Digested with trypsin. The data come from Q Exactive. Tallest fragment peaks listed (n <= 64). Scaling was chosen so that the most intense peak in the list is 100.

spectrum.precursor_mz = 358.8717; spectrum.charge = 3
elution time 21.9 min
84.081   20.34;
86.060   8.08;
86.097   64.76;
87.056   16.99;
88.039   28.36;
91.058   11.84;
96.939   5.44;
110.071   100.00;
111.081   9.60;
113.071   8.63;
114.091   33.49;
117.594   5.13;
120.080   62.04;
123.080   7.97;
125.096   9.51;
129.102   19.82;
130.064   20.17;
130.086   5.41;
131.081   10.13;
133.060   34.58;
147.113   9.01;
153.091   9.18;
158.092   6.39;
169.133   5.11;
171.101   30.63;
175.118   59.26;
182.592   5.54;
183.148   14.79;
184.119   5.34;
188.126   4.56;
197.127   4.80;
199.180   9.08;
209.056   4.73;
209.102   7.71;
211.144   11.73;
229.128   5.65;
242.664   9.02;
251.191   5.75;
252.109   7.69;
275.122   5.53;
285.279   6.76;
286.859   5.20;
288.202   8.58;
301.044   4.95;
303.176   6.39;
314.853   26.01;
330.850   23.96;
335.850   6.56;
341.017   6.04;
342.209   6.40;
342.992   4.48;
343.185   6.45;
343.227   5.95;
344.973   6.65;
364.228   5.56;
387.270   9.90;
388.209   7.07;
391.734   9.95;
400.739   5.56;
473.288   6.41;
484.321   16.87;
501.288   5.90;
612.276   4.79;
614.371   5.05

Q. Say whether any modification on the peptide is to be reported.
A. No reportable modification.

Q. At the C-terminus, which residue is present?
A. Residue: asparagine (N).

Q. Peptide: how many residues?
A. 10 residues long.

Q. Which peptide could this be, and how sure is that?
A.
  LIHHLVSAAN | confident, 98%

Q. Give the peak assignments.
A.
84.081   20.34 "?";
86.060   8.08 "?";
86.097   64.76 "imm. L/I";
87.056   16.99 "imm. N";
88.039   28.36 "?";
91.058   11.84 "?";
96.939   5.44 "?";
110.071   100.00 "imm. H";
111.081   9.60 "?";
113.071   8.63 "?";
114.091   33.49 "?";
117.594   5.13 "?";
120.080   62.04 "?";
123.080   7.97 "?";
125.096   9.51 "?";
129.102   19.82 "?";
130.064   20.17 "?";
130.086   5.41 "?";
131.081   10.13 "?";
133.060   34.58 "y1+";
147.113   9.01 "?";
153.091   9.18 "?";
158.092   6.39 "?";
169.133   5.11 "?";
171.101   30.63 "?";
175.118   59.26 "?";
182.592   5.54 "?";
183.148   14.79 "?";
184.119   5.34 "?";
188.126   4.56 "?";
197.127   4.80 "?";
199.180   9.08 "a2+";
209.056   4.73 "?";
209.102   7.71 "?";
211.144   11.73 "?";
229.128   5.65 "?";
242.664   9.02 "?";
251.191   5.75 "?";
252.109   7.69 "?";
275.122   5.53 "?";
285.279   6.76 "?";
286.859   5.20 "?";
288.202   8.58 "?";
301.044   4.95 "?";
303.176   6.39 "?";
314.853   26.01 "?";
330.850   23.96 "?";
335.850   6.56 "?";
341.017   6.04 "?";
342.209   6.40 "?";
342.992   4.48 "?";
343.185   6.45 "?";
343.227   5.95 "?";
344.973   6.65 "?";
364.228   5.56 "b3+";
387.270   9.90 "?";
388.209   7.07 "IHH internal";
391.734   9.95 "b7-H2O++";
400.739   5.56 "b7++";
473.288   6.41 "?";
484.321   16.87 "?";
501.288   5.90 "b4+";
612.276   4.79 "?";
614.371   5.05 "b5+"